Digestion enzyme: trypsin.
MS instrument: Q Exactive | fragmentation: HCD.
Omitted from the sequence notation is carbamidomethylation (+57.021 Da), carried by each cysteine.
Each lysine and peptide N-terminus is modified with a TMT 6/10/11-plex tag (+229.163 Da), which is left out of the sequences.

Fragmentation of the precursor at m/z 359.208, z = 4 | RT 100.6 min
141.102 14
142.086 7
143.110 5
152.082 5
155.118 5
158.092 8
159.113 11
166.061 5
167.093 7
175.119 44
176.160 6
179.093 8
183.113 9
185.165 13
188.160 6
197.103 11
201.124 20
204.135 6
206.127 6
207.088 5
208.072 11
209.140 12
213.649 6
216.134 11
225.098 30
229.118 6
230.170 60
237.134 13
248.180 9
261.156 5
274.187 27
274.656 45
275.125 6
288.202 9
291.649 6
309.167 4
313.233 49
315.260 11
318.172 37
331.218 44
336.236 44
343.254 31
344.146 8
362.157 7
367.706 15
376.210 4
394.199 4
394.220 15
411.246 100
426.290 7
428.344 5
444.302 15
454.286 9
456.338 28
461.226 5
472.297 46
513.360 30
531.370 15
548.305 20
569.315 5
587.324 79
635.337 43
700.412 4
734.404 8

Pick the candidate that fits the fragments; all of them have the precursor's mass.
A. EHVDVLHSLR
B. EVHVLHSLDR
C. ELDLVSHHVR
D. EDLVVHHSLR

The peptide is ELDLVSHHVR (C). The matched b and y ions number 2 for A, 1 for B, 13 for C and 3 for D.

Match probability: 0.99
Ions assigned: 411.246 y3; 587.324 b3; 230.170 whole tag; 472.297 b2; 274.656 y4^2; 331.218 a1; 175.119 y1; 635.337 y5; 318.172 y5^2; 225.098 internal SH; 274.187 y2; 201.124 internal LD-CO; 548.305 y4; 394.220 y3-NH3; 367.706 y6^2; 444.302 a2; 237.134 internal HV; 209.140 internal HV-CO; 197.103 internal SH-CO; 454.286 b2-H2O; 734.404 y6; 344.146 internal SHH-H2O; 158.092 y1-NH3; 362.157 internal SHH; 206.127 y3^2; 229.118 internal LD; 275.125 internal HH; 569.315 b3-H2O; 207.088 internal SH-H2O; 461.226 internal VSHH; 700.412 b4; 309.167 y5-H2O^2